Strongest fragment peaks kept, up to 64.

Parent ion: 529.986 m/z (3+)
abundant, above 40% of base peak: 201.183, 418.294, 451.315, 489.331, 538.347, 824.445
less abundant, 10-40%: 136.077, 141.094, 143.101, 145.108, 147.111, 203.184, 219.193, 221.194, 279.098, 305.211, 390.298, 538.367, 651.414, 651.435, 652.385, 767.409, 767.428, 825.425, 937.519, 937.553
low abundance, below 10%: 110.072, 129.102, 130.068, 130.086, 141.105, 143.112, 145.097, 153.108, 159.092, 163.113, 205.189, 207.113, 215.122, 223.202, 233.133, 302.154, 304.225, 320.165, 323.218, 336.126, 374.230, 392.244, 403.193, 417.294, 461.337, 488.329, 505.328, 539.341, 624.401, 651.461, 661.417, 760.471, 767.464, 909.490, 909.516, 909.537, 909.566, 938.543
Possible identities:
1) [iTRAQ8plex]-LAYDGLLSK[iTRAQ8plex]	near certain, 99%
Molecular formula: C59[13C]14H122N16[15N]2O20
Bond coverage: 8 of 8
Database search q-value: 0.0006
Interpreted peaks: 136.077 = Imm-Y, 279.098 = internal YD, 305.211 = cleaved tag, 390.298 = a(1), 418.294 = b(1), 451.315 = y(1), 461.337 = a(2), 489.331 = b(2), 538.347 = y(2), 624.401 = a(3), 651.435 = y(3), 652.385 = b(3), 767.428 = b(4), 824.445 = b(5), 937.519 = b(6)

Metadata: The sample material stems from Arachis hypogaea. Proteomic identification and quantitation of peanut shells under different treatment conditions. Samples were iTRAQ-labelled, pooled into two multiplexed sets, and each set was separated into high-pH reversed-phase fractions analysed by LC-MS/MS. Sample details: run type: fraction series; material: shell; extract: high-pH reversed-phase peptide fraction; itraq channels: mixed treatment conditions. Enzyme used for proteolysis: trypsin. Note that the instrument was TripleTOF 5600.